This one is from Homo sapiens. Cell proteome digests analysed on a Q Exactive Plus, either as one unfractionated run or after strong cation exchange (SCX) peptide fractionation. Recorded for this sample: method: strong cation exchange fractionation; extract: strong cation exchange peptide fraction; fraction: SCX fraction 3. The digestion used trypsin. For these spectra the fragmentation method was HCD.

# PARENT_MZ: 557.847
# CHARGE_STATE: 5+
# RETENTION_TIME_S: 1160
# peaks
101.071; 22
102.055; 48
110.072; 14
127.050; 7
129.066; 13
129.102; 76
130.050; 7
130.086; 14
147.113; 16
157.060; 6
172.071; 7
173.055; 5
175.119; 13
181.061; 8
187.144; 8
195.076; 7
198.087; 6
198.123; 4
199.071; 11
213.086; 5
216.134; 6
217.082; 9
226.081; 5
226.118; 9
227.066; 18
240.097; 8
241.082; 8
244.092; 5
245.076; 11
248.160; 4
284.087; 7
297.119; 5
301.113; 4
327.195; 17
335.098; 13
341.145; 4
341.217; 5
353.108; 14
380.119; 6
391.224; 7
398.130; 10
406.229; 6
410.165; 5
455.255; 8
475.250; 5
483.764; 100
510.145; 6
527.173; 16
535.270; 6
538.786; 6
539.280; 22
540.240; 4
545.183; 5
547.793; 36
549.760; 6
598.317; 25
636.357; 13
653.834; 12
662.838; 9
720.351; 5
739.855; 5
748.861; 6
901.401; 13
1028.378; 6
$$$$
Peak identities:
mz,ion
101.071,imm. Q
102.055,a1
172.071,internal GN
173.055,internal DG
175.119,y1
198.123,internal QP-CO
217.082,a2
226.081,internal NE-H2O
226.118,internal QP
227.066,b2-H2O
244.092,internal NE
245.076,b2
284.087,b3-H2O
301.113,internal GNE
327.195,y5++
391.224,y6++
398.130,b4-H2O
455.255,y7++
475.250,y8-NH3++
483.764,y8++
527.173,b5-H2O
539.280,y9-NH3++
545.183,b5
547.793,y9++
598.317,y10++
636.357,y5-NH3
653.834,y11-H2O++
662.838,y11++
720.351,y12++
739.855,y13-H2O++
748.861,y13++
1028.378,b9-H2O
Sequence: EDGNEEDKENQGDETQGQQPPQRR via the M+1 peak
Reliability: fairly high, 90%
Molecular formula: C108H170N38O49
Theoretical neutral mass: 2783.1979 Da
Cleavages seen: 12 of 23
Source protein: Y-box-binding protein 1 (YBX1, P67809)
Position in protein: 257-280
Organism: Homo sapiens
Neutral mass: 2784.199 Da (M+1 peak)